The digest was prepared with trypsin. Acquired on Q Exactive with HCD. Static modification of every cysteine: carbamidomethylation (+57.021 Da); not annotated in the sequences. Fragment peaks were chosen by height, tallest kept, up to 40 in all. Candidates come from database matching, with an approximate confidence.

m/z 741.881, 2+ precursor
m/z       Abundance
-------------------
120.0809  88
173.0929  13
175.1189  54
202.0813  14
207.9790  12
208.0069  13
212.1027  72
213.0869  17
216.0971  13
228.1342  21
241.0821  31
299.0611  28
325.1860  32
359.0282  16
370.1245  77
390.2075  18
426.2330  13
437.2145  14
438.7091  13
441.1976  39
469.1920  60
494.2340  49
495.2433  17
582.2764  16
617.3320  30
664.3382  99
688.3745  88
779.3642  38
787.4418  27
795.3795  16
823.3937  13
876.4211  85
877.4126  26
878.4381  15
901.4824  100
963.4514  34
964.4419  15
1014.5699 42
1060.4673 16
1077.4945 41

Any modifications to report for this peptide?
Yes, modified as follows: cyclisation to pyroglutamate on the N-terminus.

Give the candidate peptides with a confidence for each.
[-17.0265]-QEEVINVANIQSR (0.99)

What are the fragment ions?
175.1189 is y1 | 213.0869 is a2 | 216.0971 is internal QS | 228.1342 is internal IN | 241.0821 is b2 | 370.1245 is b3 | 390.2075 is y3 | 441.1976 is a4 | 469.1920 is b4 | 582.2764 is b5 | 617.3320 is y5 | 688.3745 is y6 | 787.4418 is y7 | 795.3795 is b7 | 901.4824 is y8 | 963.4514 is b9-NH3 | 1014.5699 is y9

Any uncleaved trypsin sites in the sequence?
None were missed.

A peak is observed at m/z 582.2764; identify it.
That's b5 at m/z 582.2764, in other words the first 5 residues (QEEVI), charge 1+.

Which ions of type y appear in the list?
y1, y3, y5, y6, y7, y8 and y9.